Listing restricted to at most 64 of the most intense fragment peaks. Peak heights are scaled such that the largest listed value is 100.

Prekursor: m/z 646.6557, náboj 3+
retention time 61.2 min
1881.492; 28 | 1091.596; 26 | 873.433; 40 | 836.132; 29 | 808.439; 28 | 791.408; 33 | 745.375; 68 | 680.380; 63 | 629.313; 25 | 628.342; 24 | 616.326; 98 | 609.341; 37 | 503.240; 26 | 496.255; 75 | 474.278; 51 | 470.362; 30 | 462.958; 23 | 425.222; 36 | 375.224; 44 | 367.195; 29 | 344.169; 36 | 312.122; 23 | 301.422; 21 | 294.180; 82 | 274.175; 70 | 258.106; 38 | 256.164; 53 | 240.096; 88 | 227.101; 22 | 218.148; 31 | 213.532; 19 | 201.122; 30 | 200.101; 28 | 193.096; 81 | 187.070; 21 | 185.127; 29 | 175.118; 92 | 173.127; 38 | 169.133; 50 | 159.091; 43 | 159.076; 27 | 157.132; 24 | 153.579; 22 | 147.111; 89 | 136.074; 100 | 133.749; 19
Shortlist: {"KASESLEQQEQAIAMFK": "99%"}
Modified residues: none; Elemental formula: C83H136N22O29S; Monoisotopic mass: 1936.9564 Da; Share of listed intensity explained: 38%; Protein: non-specific protein-tyrosine kinase (NITMOv2_3413, A0A0K2GFR4); Location: 181-197; Species: Nitrospira moscoviensis; Stretches of unproven order: K1-S5, Q9-E10
Fragment annotation: 147.11 y1 | 200.10 b4-17^2 | 256.16 int AIA | 294.18 y2 | 425.22 y3 | 496.26 y4 | 503.24 b5 | 609.34 y5 | 616.33 b6 | 680.38 y6 | 745.38 b7 | 791.41 y7-17 | 808.44 y7 | 873.43 b8

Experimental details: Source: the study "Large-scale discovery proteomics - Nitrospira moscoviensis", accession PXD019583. The analysed material came from Nitrospira moscoviensis. The sample: run type: fraction series; strain: M-1; genome: NZ_CP011801.1; material: cells; medium: NOB mineral salts medium with nitrite; setting: membrane bioreactor, steady state; extract: soluble protein fraction, high pH reversed-phase fractionated; fraction: high pH fraction 4. Digested with trypsin. The data come from Q Exactive.